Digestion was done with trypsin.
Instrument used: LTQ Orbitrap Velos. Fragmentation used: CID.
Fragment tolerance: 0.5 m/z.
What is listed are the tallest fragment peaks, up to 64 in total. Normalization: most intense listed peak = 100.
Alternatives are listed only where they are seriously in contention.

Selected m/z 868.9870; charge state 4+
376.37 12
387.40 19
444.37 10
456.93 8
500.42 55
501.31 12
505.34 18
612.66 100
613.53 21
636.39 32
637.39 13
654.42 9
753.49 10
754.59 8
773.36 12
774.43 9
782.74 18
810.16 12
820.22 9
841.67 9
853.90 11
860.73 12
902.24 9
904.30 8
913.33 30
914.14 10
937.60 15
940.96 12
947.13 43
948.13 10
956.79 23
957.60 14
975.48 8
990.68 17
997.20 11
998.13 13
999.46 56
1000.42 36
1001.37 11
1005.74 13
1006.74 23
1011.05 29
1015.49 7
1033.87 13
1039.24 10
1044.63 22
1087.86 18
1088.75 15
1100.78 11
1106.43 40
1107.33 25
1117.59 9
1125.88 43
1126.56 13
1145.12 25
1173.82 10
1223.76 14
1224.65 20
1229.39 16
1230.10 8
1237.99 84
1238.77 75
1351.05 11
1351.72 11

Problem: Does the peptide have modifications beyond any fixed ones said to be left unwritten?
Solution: Yes. On the peptide: a TMT 6/10/11-plex tag on the N-terminus, a TMT 6/10/11-plex tag on K7 and a TMT 6/10/11-plex tag on K25.

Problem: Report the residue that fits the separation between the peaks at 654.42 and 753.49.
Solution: Observed 99.07, residue mass 99.07, matched to valine (V).

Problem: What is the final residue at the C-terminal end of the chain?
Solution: It is lysine (K).

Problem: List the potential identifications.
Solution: (tmt)-LTPLVLK(tmt)PFGNSVSVYNGEPEHMEK(tmt)
Assignment confidence: 99%

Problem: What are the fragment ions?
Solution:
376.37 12 y1
387.40 19 y4++
444.37 10 b2
456.93 8 unassigned
500.42 55 y6++
501.31 12 unassigned
505.34 18 y2
612.66 100 b7++ or y14+++
613.53 21 unassigned
636.39 32 y3
637.39 13 y3 isotope
654.42 9 b4
753.49 10 b5
754.59 8 unassigned
773.36 12 y4
774.43 9 unassigned
782.74 18 unassigned
810.16 12 unassigned
820.22 9 b11++
841.67 9 unassigned
853.90 11 unassigned
860.73 12 unassigned
902.24 9 unassigned
904.30 8 b13-H2O++
913.33 30 b13++
914.14 10 unassigned
937.60 15 unassigned
940.96 12 unassigned
947.13 43 unassigned
948.13 10 unassigned
956.79 23 b14++
957.60 14 unassigned
975.48 8 unassigned
990.68 17 unassigned
997.20 11 b15-H2O++
998.13 13 unassigned
999.46 56 y6
1000.42 36 y6 isotope
1001.37 11 unassigned
1005.74 13 unassigned
1006.74 23 unassigned
1011.05 29 unassigned
1015.49 7 unassigned
1033.87 13 unassigned
1039.24 10 unassigned
1044.63 22 unassigned
1087.86 18 b16++
1088.75 15 unassigned
1100.78 11 unassigned
1106.43 40 unassigned
1107.33 25 unassigned
1117.59 9 unassigned
1125.88 43 y18++
1126.56 13 unassigned
1145.12 25 b17++
1173.82 10 unassigned
1223.76 14 b7
1224.65 20 unassigned
1229.39 16 unassigned
1230.10 8 unassigned
1237.99 84 b19++
1238.77 75 unassigned
1351.05 11 b21++
1351.72 11 unassigned

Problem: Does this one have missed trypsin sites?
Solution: None were missed.

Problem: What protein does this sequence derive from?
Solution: Delta(14)-sterol reductase LBR (Lbr, Q3U9G9), residues 127 to 151.